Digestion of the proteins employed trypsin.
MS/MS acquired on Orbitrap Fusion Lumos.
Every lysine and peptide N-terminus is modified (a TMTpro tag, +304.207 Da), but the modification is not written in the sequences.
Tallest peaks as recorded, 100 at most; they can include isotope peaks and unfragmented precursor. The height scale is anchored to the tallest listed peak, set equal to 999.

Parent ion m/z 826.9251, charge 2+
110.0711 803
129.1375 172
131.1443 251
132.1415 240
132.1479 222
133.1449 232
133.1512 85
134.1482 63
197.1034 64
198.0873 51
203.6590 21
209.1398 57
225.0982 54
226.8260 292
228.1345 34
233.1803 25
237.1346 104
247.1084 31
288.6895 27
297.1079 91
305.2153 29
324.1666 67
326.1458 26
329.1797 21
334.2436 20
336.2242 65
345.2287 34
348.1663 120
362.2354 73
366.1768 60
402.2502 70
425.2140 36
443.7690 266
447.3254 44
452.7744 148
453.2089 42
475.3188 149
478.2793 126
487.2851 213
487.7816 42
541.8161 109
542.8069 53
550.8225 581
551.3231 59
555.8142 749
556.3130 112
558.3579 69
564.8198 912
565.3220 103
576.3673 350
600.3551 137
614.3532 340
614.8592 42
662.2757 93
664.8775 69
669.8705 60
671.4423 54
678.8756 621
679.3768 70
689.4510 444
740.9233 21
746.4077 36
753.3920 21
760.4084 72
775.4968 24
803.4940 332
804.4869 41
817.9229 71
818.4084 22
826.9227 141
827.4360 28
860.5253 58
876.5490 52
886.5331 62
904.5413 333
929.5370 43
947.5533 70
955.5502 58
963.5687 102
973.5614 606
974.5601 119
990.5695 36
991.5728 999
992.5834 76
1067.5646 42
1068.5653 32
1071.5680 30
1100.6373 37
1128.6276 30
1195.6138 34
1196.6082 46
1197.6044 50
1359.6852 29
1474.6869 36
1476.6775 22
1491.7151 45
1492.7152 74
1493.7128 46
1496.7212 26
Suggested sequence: GITINTSHVEYD
Estimated probability: 0.99
Next best: none
Modifications: only the fixed ones
Precursor error: -1.3 ppm
Matched intensity: 75%
Bond coverage: 11 of 11
Neutral mass: 1651.836 Da
What each peak is:
297.11,y2
662.28,y5
362.24,b1
475.32,b2
576.37,b3
689.45,b4
803.49,b5
904.54,b6
991.57,b7
1128.63,b8
564.82,b8(2+)
614.35,b9(2+)
678.88,b10(2+)
760.41,b11(2+)
558.36,b3-18
671.44,b4-18
886.53,b6-18
973.56,b7-18
555.81,b8-18(2+)
669.87,b10-18(2+)
334.24,a1
447.33,a2
775.50,a5
876.55,a6
1100.64,a8
817.92,precursor-18(2+)
818.41,precursor-17(2+)
826.92,precursor(2+)
197.10,internal SH-28
209.14,internal HV-28
225.10,internal SH
228.13,internal IN
237.13,internal HV
324.17,internal SHV
326.15,internal TSH
329.18,internal TIN
348.17,internal HVE-18
366.18,internal HVE
425.21,internal TSHV
453.21,internal SHVE
110.07,H immonium
305.22,intact tag
129.14,reporter ion
131.14,reporter ion
132.14,reporter ion
132.15,reporter ion
133.14,reporter ion
133.15,reporter ion
134.15,reporter ion
556.31,b8-18(2+) 13C
565.32,b8(2+) 13C
614.86,b9(2+) 13C
679.38,b10(2+) 13C
974.56,b7-18 13C
992.58,b7 13C